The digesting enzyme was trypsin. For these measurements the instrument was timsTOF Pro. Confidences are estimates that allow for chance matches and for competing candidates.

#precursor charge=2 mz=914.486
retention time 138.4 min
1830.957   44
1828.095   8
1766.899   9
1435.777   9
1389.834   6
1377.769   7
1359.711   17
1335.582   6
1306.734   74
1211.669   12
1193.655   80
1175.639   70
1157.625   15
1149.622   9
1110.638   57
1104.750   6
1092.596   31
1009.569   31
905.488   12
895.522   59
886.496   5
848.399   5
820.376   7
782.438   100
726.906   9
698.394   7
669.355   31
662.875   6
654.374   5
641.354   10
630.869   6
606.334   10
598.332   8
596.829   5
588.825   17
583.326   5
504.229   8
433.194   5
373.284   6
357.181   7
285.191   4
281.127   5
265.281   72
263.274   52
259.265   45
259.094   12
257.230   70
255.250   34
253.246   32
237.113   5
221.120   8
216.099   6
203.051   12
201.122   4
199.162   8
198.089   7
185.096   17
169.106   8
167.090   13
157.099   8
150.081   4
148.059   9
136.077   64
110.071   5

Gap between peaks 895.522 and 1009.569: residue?
Measured gap 114.047 versus residue mass 114.043: a match to asparagine (N).

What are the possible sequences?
{"[+304.2071]-SNYLLNTTIAGVEE": 0.99}

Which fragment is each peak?
immonium Y = 136.077, y1+ = 148.059, GV internal = 157.099, NT-H2O internal = 198.089, NT internal = 216.099, y2-H2O+ = 259.094, y4+ = 433.194, y5+ = 504.229, a3+ = 641.354, b3+ = 669.355, b4+ = 782.438, b5+ = 895.522, precursor-H2O++ = 905.488, b6+ = 1009.569, b7-H2O+ = 1092.596, b8-H2O+ = 1193.655, b8+ = 1211.669, b9-H2O+ = 1306.734, b10-H2O+ = 1377.769, b11-NH3+ = 1435.777

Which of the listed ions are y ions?
y1, y4 and y5.

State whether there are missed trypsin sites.
No site was missed.

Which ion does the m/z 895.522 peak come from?
Assignment for m/z 895.522: b5+, i.e. the first 5 residues (SNYLL), charge 1+.